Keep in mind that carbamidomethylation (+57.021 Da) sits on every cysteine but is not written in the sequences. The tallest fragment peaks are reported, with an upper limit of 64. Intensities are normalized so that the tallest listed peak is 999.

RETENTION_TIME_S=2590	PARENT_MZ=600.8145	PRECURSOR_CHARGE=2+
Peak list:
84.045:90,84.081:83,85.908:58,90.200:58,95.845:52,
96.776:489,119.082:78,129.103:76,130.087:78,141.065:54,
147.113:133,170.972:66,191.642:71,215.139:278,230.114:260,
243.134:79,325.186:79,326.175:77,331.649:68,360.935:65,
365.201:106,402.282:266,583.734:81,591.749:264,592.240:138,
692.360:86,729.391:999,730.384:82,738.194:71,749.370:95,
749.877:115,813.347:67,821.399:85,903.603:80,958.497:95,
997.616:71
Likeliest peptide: ELTQPDDVRK (good)
Matched intensity: 52%; Cleavages seen: 4 of 9; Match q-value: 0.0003; Source protein: ATP-dependent 6-phosphofructokinase isozyme 2 (pfkB, P06999); Protein positions: 198-207; Neutral mass: 1199.614 Da
Fragment annotation:
84.045  E-H2O immonium
84.081  K-NH3 immonium
129.103  y1-H2O
130.087  y1-NH3
147.113  y1
215.139  a2
230.114  internal TQ
243.134  b2
326.175  b3-H2O
365.201  y6^2
402.282  y3
729.391  y6
958.497  y8

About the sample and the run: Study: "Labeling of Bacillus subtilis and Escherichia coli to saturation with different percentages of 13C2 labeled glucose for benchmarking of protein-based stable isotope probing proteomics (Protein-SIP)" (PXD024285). The study's record names Escherichia coli and Bacillus subtilis subsp. subtilis 6051-HGW. Recorded for this sample: strain: K12; material: cells; medium: M9 minimal medium with glucose; treatment: glucose-2-13C labeling; dose: 0% 13C2 glucose (natural abundance). Protein digestion was performed with trypsin. Spectra were acquired by HCD fragmentation; the instrument was Q Exactive Plus.